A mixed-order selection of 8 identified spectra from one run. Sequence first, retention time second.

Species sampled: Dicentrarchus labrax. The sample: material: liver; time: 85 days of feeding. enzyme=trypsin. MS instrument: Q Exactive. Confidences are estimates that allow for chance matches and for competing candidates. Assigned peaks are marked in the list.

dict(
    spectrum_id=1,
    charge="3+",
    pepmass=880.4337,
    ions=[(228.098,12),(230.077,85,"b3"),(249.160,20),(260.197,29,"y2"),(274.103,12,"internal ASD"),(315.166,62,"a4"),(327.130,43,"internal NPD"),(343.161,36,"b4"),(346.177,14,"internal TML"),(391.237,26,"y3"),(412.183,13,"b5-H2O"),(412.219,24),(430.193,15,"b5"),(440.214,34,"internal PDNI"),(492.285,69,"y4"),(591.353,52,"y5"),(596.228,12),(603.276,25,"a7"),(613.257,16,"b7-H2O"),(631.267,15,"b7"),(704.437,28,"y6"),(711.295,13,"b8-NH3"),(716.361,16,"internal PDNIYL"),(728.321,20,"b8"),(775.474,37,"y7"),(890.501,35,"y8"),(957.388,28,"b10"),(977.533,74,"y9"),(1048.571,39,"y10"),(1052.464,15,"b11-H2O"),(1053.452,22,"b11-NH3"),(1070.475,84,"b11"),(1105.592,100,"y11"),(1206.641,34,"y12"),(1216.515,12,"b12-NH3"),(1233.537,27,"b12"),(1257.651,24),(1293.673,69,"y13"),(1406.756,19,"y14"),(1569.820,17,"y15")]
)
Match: DGGISSNPDNIYLSTGASDAIVTMLK, 99%
tR = 144.4 min

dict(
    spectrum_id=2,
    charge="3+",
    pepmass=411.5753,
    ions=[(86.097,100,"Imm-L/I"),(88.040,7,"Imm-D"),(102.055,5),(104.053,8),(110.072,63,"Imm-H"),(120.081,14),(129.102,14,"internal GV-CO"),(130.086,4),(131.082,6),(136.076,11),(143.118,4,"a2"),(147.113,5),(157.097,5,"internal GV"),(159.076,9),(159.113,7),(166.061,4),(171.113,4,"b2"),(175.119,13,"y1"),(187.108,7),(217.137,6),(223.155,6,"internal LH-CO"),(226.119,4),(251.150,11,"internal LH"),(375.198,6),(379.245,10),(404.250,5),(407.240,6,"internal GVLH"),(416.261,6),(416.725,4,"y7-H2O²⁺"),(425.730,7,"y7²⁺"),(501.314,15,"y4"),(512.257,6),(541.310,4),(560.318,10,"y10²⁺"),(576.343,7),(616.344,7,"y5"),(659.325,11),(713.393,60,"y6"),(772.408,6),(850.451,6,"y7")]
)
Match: LGVLHPDVINR, 99%
tR = 50.9 min

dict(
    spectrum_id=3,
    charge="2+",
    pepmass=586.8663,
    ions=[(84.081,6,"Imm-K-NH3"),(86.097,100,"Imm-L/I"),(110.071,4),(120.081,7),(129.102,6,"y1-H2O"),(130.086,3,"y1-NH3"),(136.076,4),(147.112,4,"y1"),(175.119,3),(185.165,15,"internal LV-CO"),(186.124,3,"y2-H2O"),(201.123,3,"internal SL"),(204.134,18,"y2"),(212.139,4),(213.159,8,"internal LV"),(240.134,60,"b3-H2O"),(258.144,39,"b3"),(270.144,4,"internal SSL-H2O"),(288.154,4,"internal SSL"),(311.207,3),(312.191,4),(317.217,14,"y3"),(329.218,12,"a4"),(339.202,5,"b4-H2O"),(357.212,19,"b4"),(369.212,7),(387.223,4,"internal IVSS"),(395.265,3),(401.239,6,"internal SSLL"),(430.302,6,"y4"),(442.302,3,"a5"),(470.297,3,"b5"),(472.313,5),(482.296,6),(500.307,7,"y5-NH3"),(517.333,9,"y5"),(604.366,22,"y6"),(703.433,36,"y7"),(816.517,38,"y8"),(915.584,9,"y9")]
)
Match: GSLVIVSSLLGK, 99%
tR = 115.1 min

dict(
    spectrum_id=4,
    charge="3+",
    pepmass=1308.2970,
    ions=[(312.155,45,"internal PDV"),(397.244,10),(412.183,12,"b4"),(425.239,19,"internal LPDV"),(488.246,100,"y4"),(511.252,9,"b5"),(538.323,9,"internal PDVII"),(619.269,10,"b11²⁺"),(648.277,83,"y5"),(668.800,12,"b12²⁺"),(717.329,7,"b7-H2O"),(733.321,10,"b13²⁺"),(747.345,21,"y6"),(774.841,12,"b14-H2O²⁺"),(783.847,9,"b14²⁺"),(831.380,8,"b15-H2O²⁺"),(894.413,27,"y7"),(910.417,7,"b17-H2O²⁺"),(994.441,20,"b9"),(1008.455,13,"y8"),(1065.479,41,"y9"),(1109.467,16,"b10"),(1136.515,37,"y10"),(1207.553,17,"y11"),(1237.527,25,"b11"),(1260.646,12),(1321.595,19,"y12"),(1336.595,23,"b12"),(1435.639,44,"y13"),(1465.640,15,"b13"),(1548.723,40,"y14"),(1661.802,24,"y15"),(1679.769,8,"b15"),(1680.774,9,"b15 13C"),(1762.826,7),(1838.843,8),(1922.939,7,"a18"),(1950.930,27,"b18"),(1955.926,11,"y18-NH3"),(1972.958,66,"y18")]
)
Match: DPQAVSHC[Carbamidomethyl]VDQVETLTGLPDVIINNAAGNFVC[Carbamidomethyl]PSER, 99%
tR = 144.7 min

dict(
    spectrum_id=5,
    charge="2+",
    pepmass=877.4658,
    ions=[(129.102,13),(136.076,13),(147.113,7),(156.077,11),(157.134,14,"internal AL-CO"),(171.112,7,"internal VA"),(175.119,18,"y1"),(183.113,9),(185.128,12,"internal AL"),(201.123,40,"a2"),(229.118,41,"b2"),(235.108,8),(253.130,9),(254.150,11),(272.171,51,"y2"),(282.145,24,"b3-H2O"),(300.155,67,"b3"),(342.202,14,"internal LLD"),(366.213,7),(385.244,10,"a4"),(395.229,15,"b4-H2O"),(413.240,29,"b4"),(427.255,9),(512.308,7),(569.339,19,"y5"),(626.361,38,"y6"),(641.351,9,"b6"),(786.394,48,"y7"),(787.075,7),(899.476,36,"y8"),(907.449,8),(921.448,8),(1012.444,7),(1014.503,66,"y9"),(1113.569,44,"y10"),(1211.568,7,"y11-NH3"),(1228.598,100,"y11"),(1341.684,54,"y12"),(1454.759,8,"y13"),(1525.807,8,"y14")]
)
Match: EVALLDVDIC[Carbamidomethyl]GPSIPR, 99%
tR = 125.1 min

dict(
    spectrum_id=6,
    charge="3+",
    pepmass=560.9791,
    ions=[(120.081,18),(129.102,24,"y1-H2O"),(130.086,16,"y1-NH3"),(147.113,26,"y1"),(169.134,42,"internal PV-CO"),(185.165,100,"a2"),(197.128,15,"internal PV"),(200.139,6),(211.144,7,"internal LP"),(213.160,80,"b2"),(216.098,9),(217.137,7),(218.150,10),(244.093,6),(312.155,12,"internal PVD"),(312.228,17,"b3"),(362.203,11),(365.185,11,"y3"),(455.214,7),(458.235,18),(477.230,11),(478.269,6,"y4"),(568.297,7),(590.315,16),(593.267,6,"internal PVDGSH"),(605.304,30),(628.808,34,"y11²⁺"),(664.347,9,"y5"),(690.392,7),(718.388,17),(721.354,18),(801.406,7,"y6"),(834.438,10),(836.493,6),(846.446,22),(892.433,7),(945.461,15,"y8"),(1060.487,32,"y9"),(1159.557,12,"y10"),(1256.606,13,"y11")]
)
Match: VLVLPVDGSHWLSMK, 99%
Likely also present: SRVDFLQLMIDSQK, charge 3, m/z 560.63; its peaks: y3 = 362.203, b4 = 458.235, y4 = 477.230, y5 = 590.315, b5 = 605.304, b6 = 718.388, y6 = 721.354, y7 = 834.438, b7 = 846.446
tR = 115.3 min

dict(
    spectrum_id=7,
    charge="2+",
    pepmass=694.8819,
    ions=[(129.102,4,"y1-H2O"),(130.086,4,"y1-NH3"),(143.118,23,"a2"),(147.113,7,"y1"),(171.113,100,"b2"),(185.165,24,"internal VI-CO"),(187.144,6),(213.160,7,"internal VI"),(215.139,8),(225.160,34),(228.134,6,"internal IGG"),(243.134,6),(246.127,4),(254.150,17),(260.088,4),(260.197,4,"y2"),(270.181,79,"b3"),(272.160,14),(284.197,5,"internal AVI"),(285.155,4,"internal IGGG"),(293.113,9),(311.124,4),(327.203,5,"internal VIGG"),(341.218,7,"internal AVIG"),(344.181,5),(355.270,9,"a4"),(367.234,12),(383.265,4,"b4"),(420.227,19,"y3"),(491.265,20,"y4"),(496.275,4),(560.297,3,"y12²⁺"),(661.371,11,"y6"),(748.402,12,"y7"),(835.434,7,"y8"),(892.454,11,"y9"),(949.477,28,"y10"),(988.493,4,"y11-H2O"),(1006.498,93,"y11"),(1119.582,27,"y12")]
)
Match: VAVIGGGSSGLAC[Carbamidomethyl]IK, 99%
tR = 69.1 min

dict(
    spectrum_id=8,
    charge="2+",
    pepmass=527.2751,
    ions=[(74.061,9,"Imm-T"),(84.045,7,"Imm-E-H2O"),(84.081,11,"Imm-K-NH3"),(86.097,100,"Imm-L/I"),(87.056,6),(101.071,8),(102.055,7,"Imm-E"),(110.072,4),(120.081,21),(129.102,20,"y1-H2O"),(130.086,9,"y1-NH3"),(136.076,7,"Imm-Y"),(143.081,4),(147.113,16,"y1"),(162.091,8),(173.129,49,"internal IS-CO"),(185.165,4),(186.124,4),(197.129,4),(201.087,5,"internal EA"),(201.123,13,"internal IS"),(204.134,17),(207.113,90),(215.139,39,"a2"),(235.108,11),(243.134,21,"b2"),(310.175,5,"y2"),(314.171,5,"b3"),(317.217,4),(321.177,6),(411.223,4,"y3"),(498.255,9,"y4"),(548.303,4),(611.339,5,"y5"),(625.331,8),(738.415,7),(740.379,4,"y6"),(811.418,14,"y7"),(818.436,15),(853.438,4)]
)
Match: LEAEISTYK, 99%
tR = 41.5 min